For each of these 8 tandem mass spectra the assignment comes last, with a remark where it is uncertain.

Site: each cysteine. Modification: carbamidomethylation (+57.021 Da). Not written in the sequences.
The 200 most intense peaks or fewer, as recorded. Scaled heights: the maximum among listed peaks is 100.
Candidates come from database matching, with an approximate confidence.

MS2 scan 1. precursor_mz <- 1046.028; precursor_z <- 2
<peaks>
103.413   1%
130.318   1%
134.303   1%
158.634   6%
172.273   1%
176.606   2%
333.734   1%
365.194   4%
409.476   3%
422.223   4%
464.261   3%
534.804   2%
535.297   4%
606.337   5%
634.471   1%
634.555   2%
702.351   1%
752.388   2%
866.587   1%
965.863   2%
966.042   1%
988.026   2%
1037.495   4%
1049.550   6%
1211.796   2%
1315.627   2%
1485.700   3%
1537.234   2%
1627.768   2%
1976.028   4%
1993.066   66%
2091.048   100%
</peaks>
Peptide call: LNHVAAGLVS(ph)PSLKSDTSSK
Confidence in the match: 0.80
Labelled peaks: y4 (422.223), y7 +KSD (752.388), y10 +PSL (1049.550), y12 +VS(ph) (1315.627), y14 +GL (1485.700), y16 +AA (1627.768), b3 +LNH (365.194), b4 +V (464.261), b5 +A (535.297), b6 +A (606.337), p-NH3^2 (1037.495), p (2091.048)

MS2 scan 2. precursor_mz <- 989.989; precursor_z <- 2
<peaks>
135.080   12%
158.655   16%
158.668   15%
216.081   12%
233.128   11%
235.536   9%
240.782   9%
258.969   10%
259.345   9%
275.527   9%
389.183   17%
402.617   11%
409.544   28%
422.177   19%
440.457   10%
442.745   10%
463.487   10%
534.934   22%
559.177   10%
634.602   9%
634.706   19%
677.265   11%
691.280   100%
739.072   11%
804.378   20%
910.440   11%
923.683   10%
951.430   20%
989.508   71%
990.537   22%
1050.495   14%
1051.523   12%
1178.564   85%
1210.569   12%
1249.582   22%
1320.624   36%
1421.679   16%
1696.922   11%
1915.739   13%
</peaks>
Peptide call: AGSEVLTAAGAVFLPGDSCR via the M+1 peak
Confidence in the match: 0.90
Labelled peaks: y3 +SCR (422.177), y6 +PGD (691.280), y7 +L (804.378), y8 +F (951.430), y9 +V (1050.495), y11 +GA (1178.564), y12 +A (1249.582), y13 +A (1320.624), y14 +T (1421.679), b11-H2O (910.440)

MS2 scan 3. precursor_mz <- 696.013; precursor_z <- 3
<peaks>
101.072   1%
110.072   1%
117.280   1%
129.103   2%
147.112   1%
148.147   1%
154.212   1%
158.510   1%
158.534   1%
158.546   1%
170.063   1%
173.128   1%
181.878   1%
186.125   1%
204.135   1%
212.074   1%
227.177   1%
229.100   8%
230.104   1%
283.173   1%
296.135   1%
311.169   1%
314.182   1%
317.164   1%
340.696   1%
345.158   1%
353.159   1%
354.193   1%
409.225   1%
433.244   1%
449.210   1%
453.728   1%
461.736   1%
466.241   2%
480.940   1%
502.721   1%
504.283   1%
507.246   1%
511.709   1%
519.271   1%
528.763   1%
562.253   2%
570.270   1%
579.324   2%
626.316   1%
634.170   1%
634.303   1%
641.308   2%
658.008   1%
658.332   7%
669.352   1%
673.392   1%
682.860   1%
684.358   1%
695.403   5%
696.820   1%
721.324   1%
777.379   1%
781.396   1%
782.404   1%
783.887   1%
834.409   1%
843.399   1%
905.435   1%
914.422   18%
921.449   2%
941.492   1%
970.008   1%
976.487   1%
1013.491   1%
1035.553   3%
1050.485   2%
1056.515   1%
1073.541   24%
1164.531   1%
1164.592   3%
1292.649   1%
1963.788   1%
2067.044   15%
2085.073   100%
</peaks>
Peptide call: KRGPMHSQLESLSDSWAR via the M+1 peak
Confidence in the match: 0.60
Labelled peaks: y4 (519.271), y6 +SD (721.324), y7 +L (834.409), y8 +S (921.449), y9 +E (1050.485), b6^2 (354.193), b8^2 +SQ (461.736), b9 +L (1035.553), b10 +E (1164.592), b11^2 +S (626.316), b12^2 +L (682.860), b14^2 +SD (783.887), b7-NH3 (777.379), b8-NH3 (905.435), imm Q (101.072), imm H (110.072)

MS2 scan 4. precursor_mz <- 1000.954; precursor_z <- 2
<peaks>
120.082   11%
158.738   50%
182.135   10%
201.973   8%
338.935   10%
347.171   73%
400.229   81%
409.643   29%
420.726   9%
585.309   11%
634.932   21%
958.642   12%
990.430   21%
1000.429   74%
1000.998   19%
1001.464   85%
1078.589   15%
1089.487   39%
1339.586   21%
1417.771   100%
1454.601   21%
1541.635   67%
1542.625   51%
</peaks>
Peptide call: AAFGISDSYVD(-h2o)GSSFDPQR
Confidence in the match: 0.15
Runners-up: AAFGISDSYVDGSSFD(-h2o)PQR (confidence 0.15)
Same sequence; the site is what is uncertain.
Labelled peaks, assuming the first: y3 +PQR (400.229), y9 (990.430), y10 +V (1089.487), y13 +DSY (1454.601), y14 +S (1541.635), b4 (347.171), b14 (1339.586), imm F (120.082), y14+i (1542.625)

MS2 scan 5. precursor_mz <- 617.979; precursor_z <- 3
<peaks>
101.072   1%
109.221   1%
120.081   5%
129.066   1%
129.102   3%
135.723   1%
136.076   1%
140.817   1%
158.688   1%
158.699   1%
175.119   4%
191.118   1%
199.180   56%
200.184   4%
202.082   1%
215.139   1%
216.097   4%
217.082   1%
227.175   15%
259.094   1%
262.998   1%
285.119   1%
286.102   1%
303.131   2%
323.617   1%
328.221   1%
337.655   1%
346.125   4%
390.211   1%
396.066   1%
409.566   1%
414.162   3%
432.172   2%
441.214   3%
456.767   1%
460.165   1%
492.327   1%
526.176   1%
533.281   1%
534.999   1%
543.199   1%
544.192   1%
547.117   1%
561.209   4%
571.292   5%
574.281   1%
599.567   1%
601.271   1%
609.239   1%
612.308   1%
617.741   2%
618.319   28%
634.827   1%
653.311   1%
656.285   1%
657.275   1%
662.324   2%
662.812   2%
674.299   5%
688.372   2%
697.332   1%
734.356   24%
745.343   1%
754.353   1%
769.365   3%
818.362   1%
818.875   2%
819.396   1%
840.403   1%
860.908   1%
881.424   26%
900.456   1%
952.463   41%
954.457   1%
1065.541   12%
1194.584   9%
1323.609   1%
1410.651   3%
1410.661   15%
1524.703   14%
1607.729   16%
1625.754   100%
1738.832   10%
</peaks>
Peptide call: LITNSEEIAFYNGN(-nh3)KR
Confidence in the match: 0.35
Runners-up: LITNSEEIAFYN(-nh3)GNKR (confidence 0.35)
Same sequence; the site is what is uncertain.
Labelled peaks, assuming the first: y1 +R (175.119), y5 (571.292), y6 +Y (734.356), y7 +F (881.424), y7^2 (441.214), y8 +A (952.463), y9 +I (1065.541), y9^2 (533.281), y10 +E (1194.584), y11^2 +E (662.324), y12 +S (1410.661), y13 +N (1524.703), y14 +T (1625.754), y15 +I (1738.832), b2 +LI (227.175), b3 +T (328.221), b8 (900.456), y11-H2O^2 (653.311), y14-H2O (1607.729), y15-H2O^2 (860.908), b7-H2O (769.365), a2 (199.180), p-NH3^3 (612.308), internal-NS (202.082), internal-IT (215.139), internal-TN (216.097), internal-SE (217.082), internal-EE (259.094), internal-TNS-H2O (285.119), internal-TNS (303.131), internal-SEE (346.125), internal-TNSE (432.172), internal-NSEE (460.165), imm F (120.081), imm Y (136.076), a2+i (200.184)

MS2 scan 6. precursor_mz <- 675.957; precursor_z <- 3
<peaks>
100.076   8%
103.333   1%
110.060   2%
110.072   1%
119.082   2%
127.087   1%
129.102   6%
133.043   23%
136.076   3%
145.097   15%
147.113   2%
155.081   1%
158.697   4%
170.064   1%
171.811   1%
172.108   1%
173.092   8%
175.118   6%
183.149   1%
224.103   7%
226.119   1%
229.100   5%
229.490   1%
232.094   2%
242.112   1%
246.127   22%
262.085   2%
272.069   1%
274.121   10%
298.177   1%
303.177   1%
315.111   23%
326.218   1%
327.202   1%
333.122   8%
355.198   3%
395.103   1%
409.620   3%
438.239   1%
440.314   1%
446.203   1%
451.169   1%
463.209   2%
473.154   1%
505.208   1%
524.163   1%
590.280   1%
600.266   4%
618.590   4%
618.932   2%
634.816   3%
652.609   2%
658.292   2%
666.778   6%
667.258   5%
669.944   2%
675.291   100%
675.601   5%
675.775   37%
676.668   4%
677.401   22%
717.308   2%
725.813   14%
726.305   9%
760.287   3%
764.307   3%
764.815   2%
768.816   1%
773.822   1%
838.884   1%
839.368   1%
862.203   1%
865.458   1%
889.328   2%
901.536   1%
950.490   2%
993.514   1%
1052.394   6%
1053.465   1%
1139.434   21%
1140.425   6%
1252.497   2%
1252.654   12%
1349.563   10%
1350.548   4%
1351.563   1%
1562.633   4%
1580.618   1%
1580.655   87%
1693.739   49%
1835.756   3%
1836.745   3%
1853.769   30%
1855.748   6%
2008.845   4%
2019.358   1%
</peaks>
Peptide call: unassigned

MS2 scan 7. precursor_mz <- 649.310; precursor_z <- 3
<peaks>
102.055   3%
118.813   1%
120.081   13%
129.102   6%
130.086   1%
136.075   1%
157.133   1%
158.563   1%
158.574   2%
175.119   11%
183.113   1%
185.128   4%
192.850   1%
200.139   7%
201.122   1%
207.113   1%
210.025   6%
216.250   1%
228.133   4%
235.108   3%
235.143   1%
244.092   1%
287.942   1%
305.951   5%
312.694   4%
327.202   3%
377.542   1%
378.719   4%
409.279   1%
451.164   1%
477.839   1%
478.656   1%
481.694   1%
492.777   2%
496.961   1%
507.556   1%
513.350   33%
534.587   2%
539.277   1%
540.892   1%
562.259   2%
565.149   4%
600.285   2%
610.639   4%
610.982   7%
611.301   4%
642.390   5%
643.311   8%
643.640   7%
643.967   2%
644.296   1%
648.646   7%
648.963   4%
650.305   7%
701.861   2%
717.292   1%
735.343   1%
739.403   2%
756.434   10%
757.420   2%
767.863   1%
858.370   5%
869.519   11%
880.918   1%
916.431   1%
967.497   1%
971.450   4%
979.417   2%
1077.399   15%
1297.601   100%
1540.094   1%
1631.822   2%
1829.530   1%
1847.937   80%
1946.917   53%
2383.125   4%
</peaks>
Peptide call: FSFRS(ph)QEDLNEPIKR
Confidence in the match: 0.85
Runners-up: FS(ph)FRSQEDLNEPIKR (confidence 0.05)
Same sequence; the site is what is uncertain.
Labelled peaks, assuming the first: y1 +R (175.119), y4 +PIK (513.350), y5 +E (642.390), y6 +N (756.434), y6^2 (378.719), y7 +L (869.519), y8^2 +D (492.777), y14^3 (600.285), b2 +FS (235.108), b7^2 (481.694), b8 +D (1077.399), b11^2 +LNE (717.292), y3-NH3^2 (200.139), y5-H2O^2 (312.694), y6-NH3 (739.403), b8-H3PO4 (979.417), a2 (207.113), p-H2O^3 (643.311), imm E (102.055), imm F (120.081), p-H2O^3+i (643.640)

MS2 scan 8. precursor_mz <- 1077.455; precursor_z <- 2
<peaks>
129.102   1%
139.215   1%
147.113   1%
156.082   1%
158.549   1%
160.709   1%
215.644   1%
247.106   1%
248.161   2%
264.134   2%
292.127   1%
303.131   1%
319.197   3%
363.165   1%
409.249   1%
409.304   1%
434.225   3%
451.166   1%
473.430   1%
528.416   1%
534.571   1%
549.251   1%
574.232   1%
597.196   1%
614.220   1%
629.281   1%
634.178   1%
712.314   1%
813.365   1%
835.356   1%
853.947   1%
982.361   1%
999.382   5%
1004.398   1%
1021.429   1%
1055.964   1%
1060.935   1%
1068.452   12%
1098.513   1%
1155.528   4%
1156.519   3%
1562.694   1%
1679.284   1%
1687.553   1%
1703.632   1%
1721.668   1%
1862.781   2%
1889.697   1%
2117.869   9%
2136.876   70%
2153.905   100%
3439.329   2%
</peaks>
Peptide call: QYANDNGVDGVWTYDDATK + a sodium ion in place of a proton (+21.982 Da) (site open)
Confidence in the match: 0.40
Labelled peaks: y1 +K (147.113), y2 +T (248.161), y3 +A (319.197), y4 +D (434.225), y5 +D (549.251), y6 +Y (712.314), y7 +T (813.365), y9 +VW (1098.513), y10 +G (1155.528), y14 (1562.694), y17 +AND (1862.781), b2 +QY (292.127), b3 +A (363.165), b9 (999.382), y1-H2O (129.102), b5-H2O (574.232), b9-NH3 (982.361), b15-NH3 (1703.632), b17-NH3 (1889.697), a2 (264.134), p-H2O^2 (1068.452), p (2153.905)

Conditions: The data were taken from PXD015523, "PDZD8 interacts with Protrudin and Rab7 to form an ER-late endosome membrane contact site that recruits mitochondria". The sample originates from Homo sapiens. Proteolysis was carried out with trypsin. MS instrument: Q Exactive Plus. Multiply charged fragments may be listed at their singly charged m/z, since the data were charge-deconvoluted.